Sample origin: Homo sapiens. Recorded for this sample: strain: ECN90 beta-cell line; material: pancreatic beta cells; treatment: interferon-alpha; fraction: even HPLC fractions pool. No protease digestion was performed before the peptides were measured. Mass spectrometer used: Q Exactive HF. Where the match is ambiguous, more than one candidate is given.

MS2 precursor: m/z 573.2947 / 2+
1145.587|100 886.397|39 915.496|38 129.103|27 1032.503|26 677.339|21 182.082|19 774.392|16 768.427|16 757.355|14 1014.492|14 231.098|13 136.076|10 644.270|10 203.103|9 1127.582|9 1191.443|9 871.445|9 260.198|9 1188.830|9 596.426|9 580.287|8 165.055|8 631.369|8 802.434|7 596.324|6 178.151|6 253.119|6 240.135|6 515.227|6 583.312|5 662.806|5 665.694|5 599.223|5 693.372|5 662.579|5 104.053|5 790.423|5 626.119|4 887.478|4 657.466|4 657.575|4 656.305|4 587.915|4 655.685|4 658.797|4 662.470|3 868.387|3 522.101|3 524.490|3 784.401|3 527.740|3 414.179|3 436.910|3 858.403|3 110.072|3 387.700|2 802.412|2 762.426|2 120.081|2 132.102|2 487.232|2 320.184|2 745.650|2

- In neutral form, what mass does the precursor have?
  Take the m/z, subtract 1.00728, multiply what remains by 2, and you get 1144.575 Da.

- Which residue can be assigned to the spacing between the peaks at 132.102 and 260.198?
  The gap is 128.096, which matches lysine (K), residue mass 128.095.

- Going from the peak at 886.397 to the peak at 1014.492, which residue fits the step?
  Taking the difference yields 128.095, in agreement with lysine (K), residue mass 128.095.

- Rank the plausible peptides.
  * TEFHELEKI (0.99)

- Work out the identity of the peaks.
  110.07 is Imm-H, 120.08 is Imm-F, 132.10 is y1, 203.10 is a2, 231.10 is b2, 260.20 is y2, 414.18 is internal EFH, 487.23 is a4, 515.23 is b4, 631.37 is y5, 644.27 is b5, 757.36 is b6, 768.43 is y6, 858.40 is a7, 868.39 is b7-H2O, 886.40 is b7, 915.50 is y7, 1014.49 is b8, 1145.59 is p

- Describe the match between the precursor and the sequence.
  Theoretical m/z = 573.2955, thus error = -1.4 ppm.

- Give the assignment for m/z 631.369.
  m/z 631.369: y5, the last 5 residues (ELEKI), charge 1+.